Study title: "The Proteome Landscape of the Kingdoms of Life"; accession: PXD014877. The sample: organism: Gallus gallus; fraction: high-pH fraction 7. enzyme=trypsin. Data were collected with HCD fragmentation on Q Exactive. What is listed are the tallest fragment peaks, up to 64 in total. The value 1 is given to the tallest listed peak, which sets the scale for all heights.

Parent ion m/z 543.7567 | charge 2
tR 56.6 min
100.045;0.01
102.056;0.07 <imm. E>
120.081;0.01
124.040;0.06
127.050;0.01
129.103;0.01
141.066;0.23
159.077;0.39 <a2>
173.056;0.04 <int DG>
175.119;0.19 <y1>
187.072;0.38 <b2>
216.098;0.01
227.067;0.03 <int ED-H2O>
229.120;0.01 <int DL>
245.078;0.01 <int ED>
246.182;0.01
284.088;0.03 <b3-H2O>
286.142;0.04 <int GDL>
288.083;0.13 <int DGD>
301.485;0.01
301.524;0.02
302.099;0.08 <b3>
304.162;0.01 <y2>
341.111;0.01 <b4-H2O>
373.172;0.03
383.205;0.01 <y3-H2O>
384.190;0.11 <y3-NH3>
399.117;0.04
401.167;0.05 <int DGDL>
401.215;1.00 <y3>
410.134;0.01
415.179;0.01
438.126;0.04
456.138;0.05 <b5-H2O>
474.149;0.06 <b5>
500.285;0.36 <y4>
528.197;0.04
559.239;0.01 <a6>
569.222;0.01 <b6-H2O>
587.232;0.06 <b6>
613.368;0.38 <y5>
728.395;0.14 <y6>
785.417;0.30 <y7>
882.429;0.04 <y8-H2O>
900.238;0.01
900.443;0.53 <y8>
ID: GEDGDLVPER, 0.99
Theoretical neutral mass: 1085.4989 Da
Precursor mass error: -0.1 ppm
Share of listed intensity explained: 89%
Cleavages seen: 8 of 9
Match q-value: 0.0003
Source protein: Nuclear pore complex protein Nup214 (NUP214, A0A8V1AHN3)
Location: 2-11
Species: Gallus gallus
Measured neutral mass: 1085.499 Da